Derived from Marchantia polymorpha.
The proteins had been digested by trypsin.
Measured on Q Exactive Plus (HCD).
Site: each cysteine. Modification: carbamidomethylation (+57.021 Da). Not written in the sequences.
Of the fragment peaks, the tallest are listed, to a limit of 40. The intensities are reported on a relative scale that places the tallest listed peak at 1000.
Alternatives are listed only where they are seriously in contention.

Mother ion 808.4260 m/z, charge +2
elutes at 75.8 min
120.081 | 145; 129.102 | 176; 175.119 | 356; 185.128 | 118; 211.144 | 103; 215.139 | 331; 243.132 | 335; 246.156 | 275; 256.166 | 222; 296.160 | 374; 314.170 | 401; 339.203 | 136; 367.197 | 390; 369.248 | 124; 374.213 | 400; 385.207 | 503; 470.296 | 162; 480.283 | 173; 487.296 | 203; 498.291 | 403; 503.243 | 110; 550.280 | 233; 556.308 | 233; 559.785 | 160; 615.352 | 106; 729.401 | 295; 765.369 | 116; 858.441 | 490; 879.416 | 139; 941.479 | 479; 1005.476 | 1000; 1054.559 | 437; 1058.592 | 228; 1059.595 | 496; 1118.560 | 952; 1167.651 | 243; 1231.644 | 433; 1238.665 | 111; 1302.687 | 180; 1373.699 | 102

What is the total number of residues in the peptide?
It contains 14 residues.

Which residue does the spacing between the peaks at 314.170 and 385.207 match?
It works out to 71.037, which fits alanine (A) (residue mass 71.037).

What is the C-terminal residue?
Arginine (R)

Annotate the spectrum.
175.12 = y_1+, 246.16 = y_2+, 374.21 = y_3+, 487.30 = y_4+, 615.35 = y_5+, 729.40 = y_6+, 858.44 = y_7+, 1005.48 = y_8+, 503.24 = y_8++, 1118.56 = y_9+, 559.79 = y_9++, 1231.64 = y_10+, 1302.69 = y_11+, 243.13 = b_2+, 314.17 = b_3+, 385.21 = b_4+, 498.29 = b_5+, 941.48 = y_8-CH4SO+, 1054.56 = y_9-CH4SO+, 1167.65 = y_10-CH4SO+, 296.16 = b_3-H2O+, 367.20 = b_4-H2O+, 480.28 = b_5-H2O+, 215.14 = a_2+, 470.30 = a_5+, 185.13 = int LA, 256.17 = int LAA, 369.25 = int LAAL

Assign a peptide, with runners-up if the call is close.
ELAALIM(ox)ENQIQAR (confidence 0.99)

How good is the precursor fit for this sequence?
With a calculated m/z of 808.4272, the error comes to -1.5 ppm.

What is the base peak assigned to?
What appears at m/z 1005.476 is y_8+, namely the last 8 residues (MENQIQAR), charge 1+.